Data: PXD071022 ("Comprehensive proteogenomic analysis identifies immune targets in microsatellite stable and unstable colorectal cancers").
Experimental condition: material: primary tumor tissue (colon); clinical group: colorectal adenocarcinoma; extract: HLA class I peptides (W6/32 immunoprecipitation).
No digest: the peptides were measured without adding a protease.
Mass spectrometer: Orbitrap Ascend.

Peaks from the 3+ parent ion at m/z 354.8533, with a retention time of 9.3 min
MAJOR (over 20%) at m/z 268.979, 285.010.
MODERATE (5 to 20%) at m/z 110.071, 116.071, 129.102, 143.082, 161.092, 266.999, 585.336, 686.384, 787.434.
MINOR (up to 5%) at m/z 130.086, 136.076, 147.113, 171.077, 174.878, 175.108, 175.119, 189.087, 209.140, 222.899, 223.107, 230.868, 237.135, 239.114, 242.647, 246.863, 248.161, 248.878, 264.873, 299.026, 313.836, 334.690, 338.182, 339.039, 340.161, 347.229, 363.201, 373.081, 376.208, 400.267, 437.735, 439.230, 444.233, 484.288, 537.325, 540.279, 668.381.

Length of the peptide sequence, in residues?
The peptide is 10 residues long.

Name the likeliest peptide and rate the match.
STSTTTHVTK 99%

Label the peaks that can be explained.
{"immonium H": 110.071, "y2-NH3++": 116.071, "y1-H2O": 129.102, "y1-NH3": 130.086, "y1": 147.113, "a2": 161.092, "b2-H2O": 171.077, "b2": 189.087, "y4++": 242.647, "y2": 248.161, "y6-H2O++": 334.690, "internal THV": 338.182, "internal TTH": 340.161, "y3": 347.229, "y8++": 437.735, "internal TTHV": 439.230, "y4": 484.288, "y5": 585.336, "y6": 686.384, "y7": 787.434}

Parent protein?
Band 4.1-like protein 1 (EPB41L1, Q9H4G0), residues 804 to 813.

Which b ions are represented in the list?
b2.